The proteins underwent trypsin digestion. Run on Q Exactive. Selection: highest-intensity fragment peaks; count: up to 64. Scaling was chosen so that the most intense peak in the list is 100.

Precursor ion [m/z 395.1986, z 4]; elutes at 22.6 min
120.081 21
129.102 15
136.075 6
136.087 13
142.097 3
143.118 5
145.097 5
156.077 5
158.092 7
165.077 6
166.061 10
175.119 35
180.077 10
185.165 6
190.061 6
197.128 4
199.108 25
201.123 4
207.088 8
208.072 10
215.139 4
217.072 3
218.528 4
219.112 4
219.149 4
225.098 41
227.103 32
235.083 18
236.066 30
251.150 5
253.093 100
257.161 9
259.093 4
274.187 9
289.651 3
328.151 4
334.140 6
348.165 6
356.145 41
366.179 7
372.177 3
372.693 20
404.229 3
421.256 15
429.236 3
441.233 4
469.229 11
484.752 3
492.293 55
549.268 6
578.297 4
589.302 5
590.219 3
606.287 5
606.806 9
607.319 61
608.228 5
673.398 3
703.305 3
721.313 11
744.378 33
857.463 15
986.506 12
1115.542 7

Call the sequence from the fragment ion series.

With m/z 395.1986 and charge 4+, the precursor has a neutral mass of 1576.765 Da.

y ladder as read from the C-terminus, with water plus a proton (19.018) as the base:
y1 175.119: +156.101 = R
y2 274.187: +99.068 = V
y3 421.256: +147.069 = F
y4 492.293: +71.037 = A
y5 607.319: +115.026 = D
y6 744.378: +137.059 = H
y7 857.463: +113.085 = L/I
y8 986.506: +129.043 = E
y9 1115.542: +129.036 = E
Step from the last y ion to MH+: 462.23 = a stretch that the mass alone does not identify

b series | from N-terminus | start H+ (1.007):
b 366.179: +365.172 = a stretch that the mass alone does not identify
b 721.313: +355.134 = a stretch that the mass alone does not identify

The complement of y 1115.542 lies 97.06 from b 366.179: P

Together the steps give {365.172}PEELHDAFVR, with each open stretch written as its mass. Any L could be I.

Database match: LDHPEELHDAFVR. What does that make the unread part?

365.172 = LDH (calculated 365.170)
The whole peptide comes to 1576.763 Da, against 1576.765 measured.

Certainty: 0.99
Assigned peaks: [(253.093, "DH internal"), (607.319, "y5"), (492.293, "y4"), (356.145, "PEE internal"), (225.098, "DH-CO internal"), (175.119, "y1"), (744.378, "y6"), (227.103, "PE internal"), (199.108, "PE-CO internal"), (120.081, "imm F"), (372.693, "y6²⁺"), (857.463, "y7"), (421.256, "y3"), (986.506, "y8"), (721.313, "b6"), (469.229, "PEEL internal"), (274.187, "y2"), (606.806, "y10²⁺"), (257.161, "y2-NH3"), (366.179, "b3"), (1115.542, "y9"), (158.092, "y1-NH3"), (334.140, "DAF internal"), (549.268, "y9-H2O²⁺"), (348.165, "b3-H2O"), (251.150, "LH internal"), (606.287, "PEELH internal"), (259.093, "EE internal"), (219.112, "AF internal"), (201.123, "a2"), (404.229, "y3-NH3"), (484.752, "y8-H2O²⁺"), (703.305, "b6-H2O"), (372.177, "EEL internal"), (429.236, "y7²⁺")]